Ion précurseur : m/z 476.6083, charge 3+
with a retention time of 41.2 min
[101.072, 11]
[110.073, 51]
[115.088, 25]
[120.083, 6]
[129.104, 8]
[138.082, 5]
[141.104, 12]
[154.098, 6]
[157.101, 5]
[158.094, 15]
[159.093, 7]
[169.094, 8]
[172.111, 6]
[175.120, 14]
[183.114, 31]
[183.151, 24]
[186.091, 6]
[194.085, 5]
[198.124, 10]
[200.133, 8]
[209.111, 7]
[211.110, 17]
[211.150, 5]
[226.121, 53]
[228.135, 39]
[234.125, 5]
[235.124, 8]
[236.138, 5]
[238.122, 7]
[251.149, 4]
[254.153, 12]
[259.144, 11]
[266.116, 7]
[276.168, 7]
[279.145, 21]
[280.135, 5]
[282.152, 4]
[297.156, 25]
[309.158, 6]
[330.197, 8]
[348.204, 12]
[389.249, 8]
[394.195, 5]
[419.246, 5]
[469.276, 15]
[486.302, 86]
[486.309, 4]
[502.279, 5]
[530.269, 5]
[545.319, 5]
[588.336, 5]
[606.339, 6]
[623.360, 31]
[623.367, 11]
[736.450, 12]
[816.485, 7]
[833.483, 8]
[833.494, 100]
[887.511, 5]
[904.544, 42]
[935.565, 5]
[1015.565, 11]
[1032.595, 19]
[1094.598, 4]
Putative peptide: LNAPQAPIHPITR [very strong]
Modified residues: none | Formula: C64H106N20O17 | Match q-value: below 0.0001 | Source protein: Protease II (Cgl2596, Q8NMH7) | Organism: Corynebacterium glutamicum | Observed mass: 1426.803 Da
Labelled peaks: 101.072 is imm. Q; 110.073 is imm. H; 158.094 is y1-17; 175.120 is y1; 198.124 is internal PQ-28; 211.110 is b2-17; 226.121 is internal PQ; 228.135 is b2; 251.149 is internal IH; 259.144 is y2-17; 276.168 is y2; 297.156 is internal APQ; 348.204 is internal PIH; 389.249 is y3; 469.276 is y4-17; 486.302 is y4; 606.339 is y5-17; 623.360 is y5; 736.450 is y6; 816.485 is y7-17; 833.494 is y7; 887.511 is y8-17; 904.544 is y8; 1015.565 is y9-17; 1032.595 is y9

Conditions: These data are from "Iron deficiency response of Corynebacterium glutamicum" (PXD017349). Sample from Corynebacterium glutamicum ATCC 13032. Cells disrupted by bead beating; soluble proteins digested in solution with trypsin; ultrafiltered through a 10 kDa filter; nanoLC-MS/MS shotgun (DDA) and SWATH-MS on a TripleTOF 6600. Sample conditions: strain: ATCC 13032; genotype: wild type; material: cells; medium: glucose minimal medium; time: late exponential phase; treatment: regular iron; dose: 36 µM iron. Protein cleavage by trypsin. The mass spectrometer used for acquisition was TripleTOF 6600.